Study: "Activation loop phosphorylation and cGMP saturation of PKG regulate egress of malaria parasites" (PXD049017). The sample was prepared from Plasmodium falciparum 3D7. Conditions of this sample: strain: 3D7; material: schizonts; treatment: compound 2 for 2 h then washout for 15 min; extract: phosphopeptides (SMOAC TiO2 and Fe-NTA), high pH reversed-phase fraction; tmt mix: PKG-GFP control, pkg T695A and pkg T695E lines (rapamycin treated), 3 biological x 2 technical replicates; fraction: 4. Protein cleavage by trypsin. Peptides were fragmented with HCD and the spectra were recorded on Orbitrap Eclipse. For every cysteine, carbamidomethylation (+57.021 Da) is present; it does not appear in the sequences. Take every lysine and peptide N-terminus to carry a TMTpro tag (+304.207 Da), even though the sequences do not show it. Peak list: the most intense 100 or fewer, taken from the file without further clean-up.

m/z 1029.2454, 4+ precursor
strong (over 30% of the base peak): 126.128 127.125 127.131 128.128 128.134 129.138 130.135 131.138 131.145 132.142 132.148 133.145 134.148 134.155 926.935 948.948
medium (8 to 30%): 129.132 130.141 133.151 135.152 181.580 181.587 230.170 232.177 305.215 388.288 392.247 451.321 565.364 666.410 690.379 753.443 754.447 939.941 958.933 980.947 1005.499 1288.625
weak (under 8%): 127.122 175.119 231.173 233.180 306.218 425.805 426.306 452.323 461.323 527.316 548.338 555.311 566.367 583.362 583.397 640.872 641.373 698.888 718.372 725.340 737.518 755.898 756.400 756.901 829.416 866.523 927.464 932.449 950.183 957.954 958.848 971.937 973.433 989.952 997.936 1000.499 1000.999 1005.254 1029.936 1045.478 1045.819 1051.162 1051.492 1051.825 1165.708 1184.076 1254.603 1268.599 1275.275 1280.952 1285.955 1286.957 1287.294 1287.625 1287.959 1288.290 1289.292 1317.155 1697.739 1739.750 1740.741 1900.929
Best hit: KLAEDDDDNNNNNERFPNS[+79.9663]NENISTNK 99%
Formula: C148[13C]21H269N44[15N]6O66P; Precursor error: +0.7 ppm; Matched intensity: 72%; Protein match: Uncharacterized protein (PF3D7_1345400, A0A5K1K9F6); Residues the ladder does not order: E4-D5, N9-N20
Explained peaks:
126.128  reporter ion
127.122  reporter ion
127.125  reporter ion
127.131  reporter ion
128.128  reporter ion
128.134  reporter ion
129.132  reporter ion
129.138  reporter ion
130.135  reporter ion
130.141  reporter ion
131.138  reporter ion
131.145  reporter ion
132.142  reporter ion
132.148  reporter ion
133.145  reporter ion
133.151  reporter ion
134.148  reporter ion
134.155  reporter ion
135.152  reporter ion
305.215  tag ion
306.218  tag ion M+1
425.805  b2^2+
426.306  b2^2+ M+1
451.321  y1
452.323  y1 M+1
461.323  b3^2+
548.338  y2-NH3
555.311  y7^2+
565.364  y2
566.367  y2 M+1
583.362  b5^2+
640.872  b6^2+
641.373  b6^2+ M+1
666.410  y3
737.518  b1
753.443  y4
754.447  y4 M+1
755.898  b8^2+
756.400  b8^2+ M+1
756.901  b8^2+ M+2
866.523  y5
1045.478  b21^3+
1045.819  b21^3+ M+1
1165.708  b5